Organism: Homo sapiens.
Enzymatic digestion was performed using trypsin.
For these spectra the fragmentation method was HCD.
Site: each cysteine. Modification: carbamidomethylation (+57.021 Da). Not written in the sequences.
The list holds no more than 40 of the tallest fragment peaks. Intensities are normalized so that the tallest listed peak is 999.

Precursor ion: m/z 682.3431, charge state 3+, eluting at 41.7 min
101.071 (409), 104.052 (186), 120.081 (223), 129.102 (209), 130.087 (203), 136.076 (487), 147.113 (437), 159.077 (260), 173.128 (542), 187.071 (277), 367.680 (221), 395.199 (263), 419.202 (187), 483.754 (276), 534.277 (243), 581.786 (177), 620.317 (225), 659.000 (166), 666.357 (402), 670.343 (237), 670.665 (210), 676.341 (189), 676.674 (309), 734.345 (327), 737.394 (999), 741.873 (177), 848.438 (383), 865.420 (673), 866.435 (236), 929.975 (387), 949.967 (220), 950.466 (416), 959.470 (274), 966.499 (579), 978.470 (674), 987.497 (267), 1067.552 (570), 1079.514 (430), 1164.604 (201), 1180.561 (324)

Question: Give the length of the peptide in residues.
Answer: It contains 17 residues.

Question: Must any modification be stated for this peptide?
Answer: None to report.

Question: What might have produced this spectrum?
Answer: ADYVREMLTTQAERFSK
Probability: 99%

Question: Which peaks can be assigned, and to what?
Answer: imm Q 101.071, imm M 104.052, imm F 120.081, y1-H2O+ 129.102, y1-NH3+ 130.087, imm Y 136.076, y1+ 147.113, a2+ 159.077, b2+ 187.071, b6++ 367.680, y8++ 483.754, y9++ 534.277, b10-H2O++ 581.786, y15+++ 620.317, y5+ 666.357, prec-H2O+++ 676.341, prec-NH3+++ 676.674, b6+ 734.345, y6+ 737.394, y14++ 848.438, y15++ 929.975, b16++ 949.967, b16++ 13C 950.466, y8+ 966.499, b8+ 978.470, y16++ 987.497, y9+ 1067.552, b9+ 1079.514, b10+ 1180.561